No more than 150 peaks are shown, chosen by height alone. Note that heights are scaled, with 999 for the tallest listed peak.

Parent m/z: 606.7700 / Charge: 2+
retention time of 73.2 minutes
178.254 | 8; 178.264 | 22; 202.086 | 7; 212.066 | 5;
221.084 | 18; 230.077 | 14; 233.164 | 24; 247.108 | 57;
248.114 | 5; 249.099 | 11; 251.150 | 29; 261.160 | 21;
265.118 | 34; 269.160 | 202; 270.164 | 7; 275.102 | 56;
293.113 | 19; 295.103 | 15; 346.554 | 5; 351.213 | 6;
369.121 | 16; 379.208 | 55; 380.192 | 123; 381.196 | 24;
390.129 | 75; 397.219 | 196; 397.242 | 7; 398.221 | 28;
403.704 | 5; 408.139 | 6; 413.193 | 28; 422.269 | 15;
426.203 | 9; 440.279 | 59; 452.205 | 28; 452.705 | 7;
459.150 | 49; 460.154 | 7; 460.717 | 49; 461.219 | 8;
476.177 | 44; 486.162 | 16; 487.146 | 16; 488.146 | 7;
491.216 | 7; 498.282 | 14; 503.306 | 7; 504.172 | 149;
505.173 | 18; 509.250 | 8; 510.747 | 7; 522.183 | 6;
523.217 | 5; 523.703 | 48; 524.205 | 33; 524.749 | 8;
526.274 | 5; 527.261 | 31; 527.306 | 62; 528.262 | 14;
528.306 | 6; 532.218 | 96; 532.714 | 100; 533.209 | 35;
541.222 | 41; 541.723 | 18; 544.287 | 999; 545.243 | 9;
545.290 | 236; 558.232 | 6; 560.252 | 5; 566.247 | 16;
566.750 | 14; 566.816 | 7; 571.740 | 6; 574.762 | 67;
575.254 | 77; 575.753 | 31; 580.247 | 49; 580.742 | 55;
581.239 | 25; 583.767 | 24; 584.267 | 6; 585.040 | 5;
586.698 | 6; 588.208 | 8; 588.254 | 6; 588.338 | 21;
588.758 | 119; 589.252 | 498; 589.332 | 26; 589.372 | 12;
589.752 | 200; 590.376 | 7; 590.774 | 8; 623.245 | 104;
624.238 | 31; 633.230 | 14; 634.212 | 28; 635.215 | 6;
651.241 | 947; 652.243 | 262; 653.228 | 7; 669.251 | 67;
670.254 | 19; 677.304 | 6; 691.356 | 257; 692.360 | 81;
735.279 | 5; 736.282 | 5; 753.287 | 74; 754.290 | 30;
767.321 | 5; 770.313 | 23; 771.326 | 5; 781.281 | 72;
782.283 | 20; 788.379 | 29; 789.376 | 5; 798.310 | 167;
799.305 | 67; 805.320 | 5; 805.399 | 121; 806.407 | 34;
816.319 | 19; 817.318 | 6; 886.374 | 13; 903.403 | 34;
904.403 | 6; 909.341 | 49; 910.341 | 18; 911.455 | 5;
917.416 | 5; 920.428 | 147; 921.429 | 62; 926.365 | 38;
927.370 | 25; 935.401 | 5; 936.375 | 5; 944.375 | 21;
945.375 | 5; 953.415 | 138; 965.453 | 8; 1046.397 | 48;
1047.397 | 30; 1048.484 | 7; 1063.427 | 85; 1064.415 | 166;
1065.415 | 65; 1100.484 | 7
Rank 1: EYDNFFQHL
Posterior probability: 99%
Formula: C57H73N13O17
Calculated monoisotopic mass: 1211.5247 Da
Precursor error: +0.6 ppm
Share of listed intensity explained: 65%
Bond coverage: 7 of 8
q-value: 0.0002
Source protein: CLIP-associating protein 1 (CLASP1, Q7Z460)
Location: 358-366
Residues whose order the peaks leave open: E1-Y2
Assigned peaks: 230.077: internal DN | 251.150: y2-H2O | 265.118: a2 | 269.160: y2 | 270.164: y2 M+1 | 275.102: b2-H2O | 293.113: b2 | 379.208: y3-H2O | 380.192: y3-NH3 | 381.196: y3-NH3 M+1 | 390.129: b3-H2O | 397.219: y3 | 398.221: y3 M+1 | 408.139: b3 | 413.193: internal FQH | 452.205: y7-NH3 2+ | 452.705: y7-NH3 2+ M+1 | 460.717: y7 2+ | 461.219: y7 2+ M+1 | 504.172: b4-H2O | 505.173: b4-H2O M+1 | 522.183: b4 | 526.274: y4-H2O | 527.261: y4-NH3 | 528.262: y4-NH3 M+1 | 532.218: b8-H2O 2+ | 532.714: b8-NH3 2+ | 541.222: b8 2+ | 541.723: b8 2+ M+1 | 544.287: y4 | 545.290: y4 M+1 | 651.241: b5-H2O | 652.243: b5-H2O M+1 | 669.251: b5 | 670.254: b5 M+1 | 691.356: y5 | 692.360: y5 M+1 | 788.379: y6-NH3 | 789.376: y6-NH3 M+1 | 798.310: b6-H2O | 805.399: y6 | 806.407: y6 M+1 | 816.319: b6 | 817.318: b6 M+1 | 903.403: y7-NH3 | 904.403: y7-NH3 M+1 | 920.428: y7 | 921.429: y7 M+1 | 926.365: b7-H2O | 927.370: b7-H2O M+1 | 944.375: b7 | 945.375: b7 M+1 | 1063.427: b8-H2O | 1064.415: b8-NH3 | 1065.415: b8-NH3 M+1

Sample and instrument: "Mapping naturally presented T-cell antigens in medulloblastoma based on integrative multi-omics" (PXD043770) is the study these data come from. Organism: Homo sapiens. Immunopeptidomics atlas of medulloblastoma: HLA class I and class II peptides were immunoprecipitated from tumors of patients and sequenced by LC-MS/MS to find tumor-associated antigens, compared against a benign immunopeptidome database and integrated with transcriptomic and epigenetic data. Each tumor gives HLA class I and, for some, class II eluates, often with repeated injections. Prep note: protease digestion skipped. Note that the data were acquired on Orbitrap Fusion Lumos with CID fragmentation.